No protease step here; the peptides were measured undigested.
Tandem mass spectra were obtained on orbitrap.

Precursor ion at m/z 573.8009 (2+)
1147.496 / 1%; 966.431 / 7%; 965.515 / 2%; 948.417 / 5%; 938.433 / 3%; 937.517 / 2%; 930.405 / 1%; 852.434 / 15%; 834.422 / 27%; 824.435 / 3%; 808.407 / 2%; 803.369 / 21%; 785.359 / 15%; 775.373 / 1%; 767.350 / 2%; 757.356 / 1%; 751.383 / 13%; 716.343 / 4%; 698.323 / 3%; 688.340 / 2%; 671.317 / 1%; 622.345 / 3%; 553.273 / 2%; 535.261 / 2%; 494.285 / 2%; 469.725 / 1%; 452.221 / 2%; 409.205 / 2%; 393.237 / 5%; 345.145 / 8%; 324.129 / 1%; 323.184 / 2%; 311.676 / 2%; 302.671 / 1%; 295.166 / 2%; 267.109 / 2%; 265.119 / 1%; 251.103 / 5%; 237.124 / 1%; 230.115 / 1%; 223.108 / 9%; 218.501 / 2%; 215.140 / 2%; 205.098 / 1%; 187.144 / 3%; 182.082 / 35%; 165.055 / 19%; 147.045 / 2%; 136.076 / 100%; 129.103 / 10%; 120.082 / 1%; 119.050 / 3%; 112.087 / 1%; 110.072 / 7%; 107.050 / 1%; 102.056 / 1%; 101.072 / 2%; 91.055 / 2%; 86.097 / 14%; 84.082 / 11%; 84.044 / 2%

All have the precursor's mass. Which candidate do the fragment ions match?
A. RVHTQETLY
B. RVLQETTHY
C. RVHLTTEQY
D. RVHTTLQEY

A, that is, RVHTQETLY. How many b and y ions match? 9 for A, 2 for B, 3 for C and 4 for D.

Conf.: 0.99
What each peak is: 182.082 (y1); 295.166 (y2); 393.237 (b3); 494.285 (b4); 622.345 (b5); 311.676 (b5(2+)); 751.383 (b6); 852.434 (b7); 965.515 (b8); 302.671 (b5-H2O(2+)); 834.422 (b7-H2O); 824.435 (a7); 187.144 (internal-TL-CO); 215.140 (internal-TL); 230.115 (internal-TQ); 84.044 (E-H2O immonium); 86.097 (L/I immonium); 101.072 (Q immonium); 102.056 (E immonium); 110.072 (H immonium); 112.087 (R-NH3 immonium); 136.076 (Y immonium)
Looks chimeric with: KGHETYSYY/2 at m/z 574.26, with 323.184 (b3); 345.145 (y2); 553.273 (b5); 716.343 (b6); 803.369 (b7); 966.431 (b8)